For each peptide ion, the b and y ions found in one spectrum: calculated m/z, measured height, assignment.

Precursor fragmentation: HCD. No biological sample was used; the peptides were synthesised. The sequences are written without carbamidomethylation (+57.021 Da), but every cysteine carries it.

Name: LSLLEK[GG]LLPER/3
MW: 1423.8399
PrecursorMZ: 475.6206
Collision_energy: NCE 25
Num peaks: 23
175.12 4 y1
201.11 5 y3(2+)
201.12 7 b2
257.65 2 y4(2+)
304.16 1 y2
314.21 4 b3
399.74 2 b6(2+)
401.21 100 y3
427.29 3 b4
435.26 5 y6(2+)
456.28 3 b7(2+)
499.79 3 y7(2+)
512.82 2 b8(2+)
514.30 23 y4
556.33 13 b5
612.87 11 y9(2+)
627.38 11 y5
656.39 11 y10(2+)
798.47 7 b6
869.52 2 y6
911.56 20 b7
998.56 2 y7
1024.64 2 b8

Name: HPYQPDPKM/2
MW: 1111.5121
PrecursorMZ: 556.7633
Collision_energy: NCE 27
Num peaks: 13
150.06 2 y1
235.12 26 b2
278.15 8 y2
375.21 100 y3
398.18 2 b3
482.24 1 b8(2+)
488.23 9 y8(2+)
526.24 8 b4
587.29 6 y5
738.32 55 b6
835.37 3 b7
878.41 7 y7
975.46 14 y8

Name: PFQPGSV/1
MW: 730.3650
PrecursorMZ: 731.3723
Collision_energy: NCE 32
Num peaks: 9
118.09 3 y1
205.12 7 y2
245.13 66 b2
359.19 85 y4
373.19 100 b3
470.24 4 b4
487.25 6 y5
527.26 3 b5
614.29 3 b6

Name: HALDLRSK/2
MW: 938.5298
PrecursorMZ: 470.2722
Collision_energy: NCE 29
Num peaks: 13
147.11 49 y1
209.10 100 b2
234.14 9 y2
322.19 9 b3
353.70 8 b6(2+)
390.25 2 y3
397.22 7 b7(2+)
401.74 3 y7(2+)
437.21 41 b4
503.33 86 y4
618.36 22 y5
731.44 93 y6
802.48 84 y7

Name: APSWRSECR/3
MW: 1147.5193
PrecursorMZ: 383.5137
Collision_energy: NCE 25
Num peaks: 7
169.10 4 b2
335.15 5 y2
354.17 2 y5(2+)
447.21 13 y6(2+)
490.72 100 y7(2+)
539.25 55 y8(2+)
551.22 1 y4

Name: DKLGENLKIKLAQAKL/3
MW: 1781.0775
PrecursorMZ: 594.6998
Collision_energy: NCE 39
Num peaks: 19
132.10 36 y1
244.13 100 b2
260.20 98 y2
331.23 34 y3
357.21 55 b3
386.26 6 y7(2+)
459.29 11 y4
530.33 32 y5
543.28 11 b5
626.88 6 b11(2+)
643.41 21 y6
657.32 11 b6
713.44 34 y13(2+)
769.99 17 y14(2+)
770.40 9 b7
771.51 40 y7
884.59 25 y8
898.50 9 b8
1012.69 11 y9

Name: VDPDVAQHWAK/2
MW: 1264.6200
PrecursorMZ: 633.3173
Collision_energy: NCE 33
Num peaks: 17
147.11 10 y1
215.10 11 b2
218.15 8 y2
312.16 11 b3
404.23 9 y3
420.23 5 y7(2+)
427.18 3 b4
477.74 4 y8(2+)
526.27 100 y9(2+)
541.29 11 y4
583.78 10 y10(2+)
669.35 6 y5
740.38 26 y6
839.45 16 y7
954.48 15 y8
1051.53 15 y9
1166.56 2 y10

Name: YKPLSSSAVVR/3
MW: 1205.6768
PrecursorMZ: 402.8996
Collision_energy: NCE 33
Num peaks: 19
175.12 86 y1
187.13 3 y3(2+)
222.65 2 y4(2+)
266.17 1 y5(2+)
274.19 70 y2
292.17 10 b2
295.17 1 b5(2+)
373.26 100 y3
444.29 85 y4
502.30 2 b4
522.31 2 y10(2+)
531.32 56 y5
589.33 2 b5
618.36 30 y6
676.37 2 b6
705.39 20 y7
763.40 2 b7
818.47 6 y8
915.53 4 y9

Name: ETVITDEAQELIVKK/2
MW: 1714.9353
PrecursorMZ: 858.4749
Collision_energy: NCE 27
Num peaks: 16
147.11 11 y1
231.10 11 b2
275.21 22 y2
330.17 56 b3
374.28 22 y3
443.25 22 b4
487.36 11 y4
637.35 22 y11(2+)
693.90 44 y12(2+)
743.43 33 y13(2+)
859.40 11 b8
928.58 22 y8
1057.63 22 y9
1172.65 44 y10
1273.70 100 y11
1386.78 33 y12

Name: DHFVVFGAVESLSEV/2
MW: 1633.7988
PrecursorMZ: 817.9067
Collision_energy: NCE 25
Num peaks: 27
118.09 8 y1
247.13 25 y2
253.09 17 b2
334.16 61 y3
400.16 18 b3
437.22 12 b8(2+)
447.24 12 y4
486.75 45 b9(2+)
499.23 39 b4
534.28 15 y5
551.27 46 b10(2+)
594.79 44 b11(2+)
598.30 62 b5
651.33 5 b12(2+)
663.32 19 y6
694.85 34 b13(2+)
745.37 39 b6
762.39 10 y7
802.39 19 b7
873.43 100 b8
890.45 9 y9
972.49 81 b9
1037.52 16 y10
1101.54 60 b10
1188.57 36 b11
1301.65 18 b12
1388.68 20 b13